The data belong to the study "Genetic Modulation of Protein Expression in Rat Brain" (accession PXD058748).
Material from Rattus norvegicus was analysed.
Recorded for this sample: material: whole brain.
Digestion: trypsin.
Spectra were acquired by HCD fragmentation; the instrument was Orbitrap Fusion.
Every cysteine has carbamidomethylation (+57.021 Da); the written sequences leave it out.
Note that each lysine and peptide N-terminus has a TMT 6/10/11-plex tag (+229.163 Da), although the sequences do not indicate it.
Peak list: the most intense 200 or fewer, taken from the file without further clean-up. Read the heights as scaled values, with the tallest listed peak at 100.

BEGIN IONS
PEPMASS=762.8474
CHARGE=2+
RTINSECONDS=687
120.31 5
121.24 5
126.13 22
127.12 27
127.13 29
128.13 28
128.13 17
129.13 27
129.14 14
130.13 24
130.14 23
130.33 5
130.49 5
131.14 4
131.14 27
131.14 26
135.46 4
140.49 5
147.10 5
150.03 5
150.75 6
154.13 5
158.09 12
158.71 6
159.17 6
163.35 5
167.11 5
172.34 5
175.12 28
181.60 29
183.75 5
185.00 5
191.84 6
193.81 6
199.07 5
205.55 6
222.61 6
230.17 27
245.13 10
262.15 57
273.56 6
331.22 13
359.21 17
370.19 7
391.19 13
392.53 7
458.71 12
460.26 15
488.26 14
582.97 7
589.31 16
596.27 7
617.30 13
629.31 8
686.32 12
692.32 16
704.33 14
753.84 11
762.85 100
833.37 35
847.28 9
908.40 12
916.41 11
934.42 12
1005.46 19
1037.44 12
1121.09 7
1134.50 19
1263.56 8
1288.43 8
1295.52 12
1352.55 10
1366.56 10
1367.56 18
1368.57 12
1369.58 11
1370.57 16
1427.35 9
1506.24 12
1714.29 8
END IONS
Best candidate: EEESETAEESR
Posterior probability: 0.99
Modifications: only the fixed ones
Chemical formula: C57[13C]4H98N15[15N]O29
Calculated monoisotopic mass: 1523.6790 Da
Share of listed intensity explained: 70%
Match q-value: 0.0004
Measured neutral mass: 1523.680 Da
Order not fixed by the main ion series: none
Annotation:
* 126.13 = reporter
* 127.12 = reporter
* 127.13 = reporter
* 128.13 = reporter
* 128.13 = reporter
* 129.13 = reporter
* 129.14 = reporter
* 130.13 = reporter
* 130.14 = reporter
* 131.14 = reporter
* 131.14 = reporter
* 131.14 = reporter
* 158.09 = y1-NH3
* 175.12 = y1
* 230.17 = tag ion
* 245.13 = y2-NH3
* 262.15 = y2
* 331.22 = a1
* 359.21 = b1
* 391.19 = y3
* 460.26 = a2
* 488.26 = b2
* 589.31 = a3
* 617.30 = b3
* 686.32 = b4-H2O
* 692.32 = y6
* 704.33 = b4
* 753.84 = precursor-H2O 2+
* 762.85 = precursor 2+
* 833.37 = b5
* 908.40 = y8
* 916.41 = b6-H2O
* 934.42 = b6
* 1005.46 = b7
* 1037.44 = y9
* 1134.50 = b8
* 1263.56 = b9